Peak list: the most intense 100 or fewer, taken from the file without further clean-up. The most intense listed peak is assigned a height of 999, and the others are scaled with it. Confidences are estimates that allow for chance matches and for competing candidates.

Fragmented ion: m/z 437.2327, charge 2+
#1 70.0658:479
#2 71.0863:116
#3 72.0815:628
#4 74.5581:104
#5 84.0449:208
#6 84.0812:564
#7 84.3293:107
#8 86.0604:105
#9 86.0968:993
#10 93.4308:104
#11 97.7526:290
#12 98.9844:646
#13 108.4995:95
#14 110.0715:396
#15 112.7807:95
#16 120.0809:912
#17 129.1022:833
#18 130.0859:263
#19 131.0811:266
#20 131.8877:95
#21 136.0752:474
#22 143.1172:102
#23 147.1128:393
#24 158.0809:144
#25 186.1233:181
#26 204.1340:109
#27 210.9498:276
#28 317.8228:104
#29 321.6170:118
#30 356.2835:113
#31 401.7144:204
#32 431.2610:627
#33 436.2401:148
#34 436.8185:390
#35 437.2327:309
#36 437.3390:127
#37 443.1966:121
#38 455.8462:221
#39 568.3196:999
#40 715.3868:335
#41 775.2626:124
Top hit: ASFHGGLGK
Probability: 99%
Not ruled out: none close
Molecular formula: C39H60N12O11 | Monoisotopic mass: 872.4505 Da | Precursor mass error: +0.5 ppm | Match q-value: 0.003 | Precursor neutral mass: 872.451 Da | Cleavage: one end was not made by the enzyme | Residues the ladder does not order: G5-L7
Fragment ions: 84.0812: Imm-K-NH3, 86.0968: Imm-L/I, 110.0715: Imm-H, 120.0809: Imm-F, 129.1022: y1-H2O, 130.0859: y1-NH3, 131.0811: a2, 147.1128: y1, 186.1233: y2-H2O, 204.1340: y2, 401.7144: y8^2, 431.2610: y5, 437.2327: precursor^2, 568.3196: y6, 715.3868: y7

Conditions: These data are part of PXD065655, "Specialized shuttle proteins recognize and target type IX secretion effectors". The sample under study is from Flavobacterium johnsoniae. Recorded for this sample: strain: CJ1827 (streptomycin-resistant derivative of ATCC 17061); material: cell lysate; medium: Casitone Yeast Extract (CYE); extract: anti-GFP co-immunoprecipitation after DSSO cross-linking. Proteins were cut into peptides with trypsin. Instrument: Q Exactive Plus. Note that fragments of known charge are reported as if singly charged.